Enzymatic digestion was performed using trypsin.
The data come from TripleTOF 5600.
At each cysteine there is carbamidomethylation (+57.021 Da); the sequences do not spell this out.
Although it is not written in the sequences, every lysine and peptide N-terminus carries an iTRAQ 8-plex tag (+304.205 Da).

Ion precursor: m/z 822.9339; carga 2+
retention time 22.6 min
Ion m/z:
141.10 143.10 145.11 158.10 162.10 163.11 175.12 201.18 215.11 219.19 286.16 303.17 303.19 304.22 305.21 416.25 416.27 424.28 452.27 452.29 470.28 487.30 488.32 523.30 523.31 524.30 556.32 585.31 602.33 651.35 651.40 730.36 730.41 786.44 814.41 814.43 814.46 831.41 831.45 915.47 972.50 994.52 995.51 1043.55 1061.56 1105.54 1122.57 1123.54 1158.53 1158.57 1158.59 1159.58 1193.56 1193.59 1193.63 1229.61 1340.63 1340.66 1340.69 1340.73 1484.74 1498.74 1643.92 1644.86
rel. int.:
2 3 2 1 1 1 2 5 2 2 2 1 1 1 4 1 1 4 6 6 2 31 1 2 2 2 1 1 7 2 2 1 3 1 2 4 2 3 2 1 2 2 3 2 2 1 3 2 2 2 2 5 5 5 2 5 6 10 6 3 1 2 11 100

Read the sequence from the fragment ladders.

The uncharged mass of the precursor at m/z 822.9339 (2+) is 1643.853 Da.

y series, C-terminal end first, starting from the mass of water plus a proton (19.018):
y1 175.12: +156.10 = R
y 487.30: +312.18 = an unread stretch
y 602.33: +115.03 = possibly D
y 1122.57: +520.24 = an unread stretch
y 1193.59: +71.02 = A
Delta (MH+ - last y): 451.27 = F with the terminal +304.21

Reading the b ions from the N-terminus, with a proton (1.007) as the start:
b1 452.27: +451.26 = F with the terminal +304.21
b2 523.31: +71.04 = A
b4 814.43: +291.12 = a gap that fits Q + Y (order open)
b5 915.47: +101.04 = T
b6 972.50: +57.03 = G
b7 1043.55: +71.05 = A
b8 1158.57: +115.02 = possibly D
b9 1229.61: +71.04 = A

Between the cleavages of b 1229.61 and y 175.12, by the precursor mass: 241.14 = a gap that fits L/I + Q (order open)

That gives FA(291.12 Da)TGA(115.02 Da)A(241.14 Da)R; these steps do not settle the rest.

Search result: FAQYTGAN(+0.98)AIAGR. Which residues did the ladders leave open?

291.12: QY, 291.122 by calculation
115.02: N(+0.98), 115.027 by calculation
241.14: IAG, 241.143 by calculation
Whole peptide: calculated 1643.857 Da, measured 1643.853.

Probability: 99%
Peaks accounted for: 175.12 is y1, 487.30 is y5, 602.33 is y6, 1122.57 is y11, 1193.59 is y12, 452.27 is b1, 523.31 is b2, 814.43 is b4, 915.47 is b5, 972.50 is b6, 1043.55 is b7, 1158.57 is b8, 1229.61 is b9, 158.10 is y1-NH3, 215.11 is y2-NH3, 814.41 is y9-NH3, 1105.54 is y11-NH3, 424.28 is a1, 1644.86 is p, 305.21 is cleaved tag